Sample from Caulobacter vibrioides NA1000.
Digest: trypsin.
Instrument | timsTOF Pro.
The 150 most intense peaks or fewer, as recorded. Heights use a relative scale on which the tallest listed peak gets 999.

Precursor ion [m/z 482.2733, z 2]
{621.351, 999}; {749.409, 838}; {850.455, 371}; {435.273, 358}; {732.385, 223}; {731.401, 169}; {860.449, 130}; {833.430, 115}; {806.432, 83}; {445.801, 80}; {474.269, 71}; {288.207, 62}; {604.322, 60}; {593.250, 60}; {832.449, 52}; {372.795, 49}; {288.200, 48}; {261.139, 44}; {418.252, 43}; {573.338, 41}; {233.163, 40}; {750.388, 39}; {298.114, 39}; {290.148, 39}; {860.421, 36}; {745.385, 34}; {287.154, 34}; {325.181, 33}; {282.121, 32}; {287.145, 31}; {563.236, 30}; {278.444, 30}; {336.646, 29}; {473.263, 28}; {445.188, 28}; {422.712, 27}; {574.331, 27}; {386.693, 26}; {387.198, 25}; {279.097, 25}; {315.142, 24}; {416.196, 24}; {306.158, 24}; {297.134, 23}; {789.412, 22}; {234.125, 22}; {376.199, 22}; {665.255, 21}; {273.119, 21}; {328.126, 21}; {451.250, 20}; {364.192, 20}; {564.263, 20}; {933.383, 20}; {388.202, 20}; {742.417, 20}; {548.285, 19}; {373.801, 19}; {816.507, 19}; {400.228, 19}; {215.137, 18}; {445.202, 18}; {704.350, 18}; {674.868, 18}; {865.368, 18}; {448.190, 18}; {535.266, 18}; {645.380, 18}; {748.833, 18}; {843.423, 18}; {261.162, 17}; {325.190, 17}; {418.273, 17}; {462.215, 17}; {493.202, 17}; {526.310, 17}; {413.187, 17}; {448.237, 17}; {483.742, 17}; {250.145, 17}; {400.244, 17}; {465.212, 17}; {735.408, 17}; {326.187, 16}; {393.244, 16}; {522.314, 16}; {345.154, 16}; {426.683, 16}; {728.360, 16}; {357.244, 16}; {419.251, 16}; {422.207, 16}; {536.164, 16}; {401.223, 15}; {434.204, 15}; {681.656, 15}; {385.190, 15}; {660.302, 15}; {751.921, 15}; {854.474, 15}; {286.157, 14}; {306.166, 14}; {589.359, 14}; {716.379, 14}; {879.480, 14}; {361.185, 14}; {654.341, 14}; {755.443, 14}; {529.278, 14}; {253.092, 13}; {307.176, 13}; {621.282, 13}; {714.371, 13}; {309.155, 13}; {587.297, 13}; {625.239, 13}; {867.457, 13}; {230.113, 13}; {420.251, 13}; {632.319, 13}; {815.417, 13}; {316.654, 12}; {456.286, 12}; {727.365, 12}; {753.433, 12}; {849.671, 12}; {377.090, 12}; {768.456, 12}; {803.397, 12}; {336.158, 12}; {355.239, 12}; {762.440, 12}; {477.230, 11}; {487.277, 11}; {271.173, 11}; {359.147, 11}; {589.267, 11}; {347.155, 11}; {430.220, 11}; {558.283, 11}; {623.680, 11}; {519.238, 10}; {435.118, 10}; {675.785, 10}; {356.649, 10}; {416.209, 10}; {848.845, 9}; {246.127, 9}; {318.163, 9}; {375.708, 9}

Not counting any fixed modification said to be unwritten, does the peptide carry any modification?
No, none to report.

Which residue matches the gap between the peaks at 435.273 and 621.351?
For a gap of 186.078, the match is tryptophan (W), with residue mass 186.079.

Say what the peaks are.
621.35 y4, 749.41 y5, 850.46 y6, 435.27 y3, 732.39 y5-NH3, 833.43 y6-NH3, 604.32 y4-NH3, 832.45 y6-H2O, 288.20 y2, 418.25 y3-NH3, 233.16 int FL-CO, 473.26 parent-H2O++, 315.14 int QW, 215.14 b2, 261.16 int FL, 325.19 b3-H2O, 462.22 int QWF, 529.28 b4, 230.11 int TQ, 271.17 y2-NH3

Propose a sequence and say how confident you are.
LTQWFLR 99%